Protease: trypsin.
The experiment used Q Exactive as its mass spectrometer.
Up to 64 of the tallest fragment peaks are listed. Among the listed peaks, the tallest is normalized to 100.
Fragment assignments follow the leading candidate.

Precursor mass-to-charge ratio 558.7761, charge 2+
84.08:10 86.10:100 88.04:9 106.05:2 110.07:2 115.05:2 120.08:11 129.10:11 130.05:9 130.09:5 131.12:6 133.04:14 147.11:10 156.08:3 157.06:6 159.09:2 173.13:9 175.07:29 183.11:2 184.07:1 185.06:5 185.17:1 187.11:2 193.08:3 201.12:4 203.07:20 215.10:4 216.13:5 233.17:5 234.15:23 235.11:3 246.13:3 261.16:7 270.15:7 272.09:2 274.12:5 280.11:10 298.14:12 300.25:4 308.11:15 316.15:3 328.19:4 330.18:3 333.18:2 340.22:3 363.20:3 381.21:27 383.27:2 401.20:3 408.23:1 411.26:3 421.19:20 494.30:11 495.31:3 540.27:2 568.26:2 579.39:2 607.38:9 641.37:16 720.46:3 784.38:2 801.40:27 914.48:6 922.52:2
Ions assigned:
- 147.11: y(1)+ +K
- 234.15: y(2)+ +S
- 381.21: y(3)+ +F
- 494.30: y(4)+ +L
- 641.37: y(5)+ +F
- 801.40: y(6)+ +C[+57.0215]
- 401.20: y(6)++
- 914.48: y(7)+ +L
- 203.07: b(2)+ +DS
- 316.15: b(3)+ +L
- 129.10: y(1)-H2O+
- 130.09: y(1)-NH3+
- 216.13: y(2)-H2O+
- 363.20: y(3)-H2O+
- 784.38: y(6)-NH3+
- 185.06: b(2)-H2O+
- 298.14: b(3)-H2O+
- 88.04: a(1)+
- 175.07: a(2)+
- 173.13: internal SL-CO
- 183.11: internal SL-H2O
- 201.12: internal SL
- 233.17: internal FL-CO
- 235.11: internal FS
- 246.13: internal LC[+57.0215]-CO
- 261.16: internal FL
- 274.12: internal LC[+57.0215]
- 280.11: internal C[+57.0215]F-CO
- 308.11: internal C[+57.0215]F
- 408.23: internal FLF
- 421.19: internal LC[+57.0215]F
- 568.26: internal C[+57.0215]FLF
- 84.08: immonium K-NH3
- 86.10: immonium L/I
- 120.08: immonium F
- 133.04: immonium C(cam)
Candidate sequences:
1. DSLC[+57.0215]FLFSK (confidence 99%)
Theoretical neutral mass: 1115.5321 Da
Precursor error: +4.9 ppm
Share of listed intensity explained: 83%
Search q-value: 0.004
Measured neutral mass: 1115.538 Da
Specificity: one end was not made by the enzyme